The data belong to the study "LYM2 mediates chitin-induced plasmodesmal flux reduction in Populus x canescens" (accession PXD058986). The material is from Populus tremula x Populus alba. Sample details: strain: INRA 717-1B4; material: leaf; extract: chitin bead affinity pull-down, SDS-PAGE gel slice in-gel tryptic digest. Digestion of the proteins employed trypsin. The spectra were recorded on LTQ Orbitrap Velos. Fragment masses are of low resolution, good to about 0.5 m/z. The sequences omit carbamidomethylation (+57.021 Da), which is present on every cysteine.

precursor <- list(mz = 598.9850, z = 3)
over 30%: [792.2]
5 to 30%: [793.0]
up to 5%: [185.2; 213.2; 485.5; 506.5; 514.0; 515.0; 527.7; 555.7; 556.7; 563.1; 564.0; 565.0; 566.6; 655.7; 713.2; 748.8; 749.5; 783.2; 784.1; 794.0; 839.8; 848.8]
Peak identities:
* 185.2 = a2
* 213.2 = b2
* 748.8 = y12^2
* 792.2 = y13^2
* 848.8 = y14^2
Candidate peptides:
1. VISADNLLRPYNEYK | highly likely, 90%
Calculated mass: 1793.9312 Da
Mass error: +1.1 ppm
Explained intensity: 64%
Cleavages seen: 3 of 14
Precursor neutral mass: 1793.933 Da